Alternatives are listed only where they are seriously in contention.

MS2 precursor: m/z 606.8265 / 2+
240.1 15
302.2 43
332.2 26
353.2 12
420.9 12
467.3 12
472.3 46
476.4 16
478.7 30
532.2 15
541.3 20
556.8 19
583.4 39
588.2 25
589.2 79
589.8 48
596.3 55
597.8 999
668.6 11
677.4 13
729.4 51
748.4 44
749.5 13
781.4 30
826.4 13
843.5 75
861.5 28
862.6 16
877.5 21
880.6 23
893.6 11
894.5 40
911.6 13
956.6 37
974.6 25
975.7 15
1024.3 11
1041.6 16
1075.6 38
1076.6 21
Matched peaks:
mz,ion
240.1,b2-NH3
302.2,y2
353.2,b3-NH3
467.3,b4-NH3
472.3,y4
478.7,y8(2+)
583.4,y5-NH3
596.3,b5-NH3
597.8,prec-H2O(2+)
729.4,y6
781.4,b7-NH3
843.5,y7
894.5,b8-NH3
956.6,y8
Interpretation: QQLNEQGIFK(+8.01), probability 99%
Mods: a heavy SILAC label on K10
Elemental formula: C47[13C]6H85N13[15N]2O17
Precursor error: -0.4 ppm
Bonds covered: 5 of 9
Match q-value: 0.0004
Observed mass: 1211.638 Da
Residues the ladder does not order: E5-Q6, G7-I8, F9-K10

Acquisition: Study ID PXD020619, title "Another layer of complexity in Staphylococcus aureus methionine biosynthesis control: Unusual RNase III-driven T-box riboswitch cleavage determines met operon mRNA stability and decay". The sample comes from Staphylococcus aureus subsp. aureus str. Newman. The enzyme used for digestion was trypsin. Expect fragment mass errors of up to 0.5 m/z.